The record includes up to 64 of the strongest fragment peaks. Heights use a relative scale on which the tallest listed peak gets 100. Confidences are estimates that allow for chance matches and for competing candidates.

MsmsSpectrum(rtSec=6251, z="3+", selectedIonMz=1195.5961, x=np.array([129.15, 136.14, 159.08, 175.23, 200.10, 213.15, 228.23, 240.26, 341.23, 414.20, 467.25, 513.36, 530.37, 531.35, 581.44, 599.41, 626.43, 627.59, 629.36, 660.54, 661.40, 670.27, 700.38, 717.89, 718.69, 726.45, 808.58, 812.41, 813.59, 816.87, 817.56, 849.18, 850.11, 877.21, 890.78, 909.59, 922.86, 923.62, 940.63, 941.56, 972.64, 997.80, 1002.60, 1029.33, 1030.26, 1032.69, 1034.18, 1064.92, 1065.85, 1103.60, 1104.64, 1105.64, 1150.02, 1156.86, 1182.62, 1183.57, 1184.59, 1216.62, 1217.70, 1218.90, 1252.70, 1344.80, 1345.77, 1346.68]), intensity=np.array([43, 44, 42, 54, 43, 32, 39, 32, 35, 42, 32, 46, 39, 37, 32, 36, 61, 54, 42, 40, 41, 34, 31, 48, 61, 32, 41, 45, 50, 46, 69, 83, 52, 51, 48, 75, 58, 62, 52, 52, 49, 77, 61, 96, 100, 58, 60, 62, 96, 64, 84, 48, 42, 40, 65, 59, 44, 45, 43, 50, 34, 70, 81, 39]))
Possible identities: {"RGAEVLWEQLHDM(ox)DFVNALGALTGNMAVQQVR": "99%"}
Molecular formula: C155H246N46O48S2
Cleavages seen: 17 of 31
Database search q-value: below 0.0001
Organism: Mycolicibacterium smegmatis
Assigned peaks:
- 129.15: a1
- 159.08: W immonium
- 175.23: y1
- 414.20: b4
- 513.36: b5
- 530.37: y4
- 626.43: b6
- 629.36: y5
- 660.54: b11 2+
- 700.38: y6
- 717.89: b12 2+
- 849.18: b14 2+
- 941.56: b8
- 1002.60: y9
- 1029.33: b17 2+
- 1103.60: y10
- 1182.62: b10
- 1183.57: b10 isotope
- 1216.62: y11
- 1217.70: y11 isotope
- 1344.80: y13

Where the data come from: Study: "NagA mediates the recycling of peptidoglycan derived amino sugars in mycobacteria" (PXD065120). Biological source: Mycolicibacterium smegmatis. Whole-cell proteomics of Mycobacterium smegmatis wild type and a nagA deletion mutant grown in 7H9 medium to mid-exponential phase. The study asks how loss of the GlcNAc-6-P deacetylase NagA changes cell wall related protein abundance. Sample conditions: material: whole cells; medium: Middlebrook 7H9; time: mid-exponential phase (OD600 0.8); genotype: wild type. The proteins were cleaved with trypsin. Run on Orbitrap Fusion. Expect fragment mass errors of up to 0.5 m/z.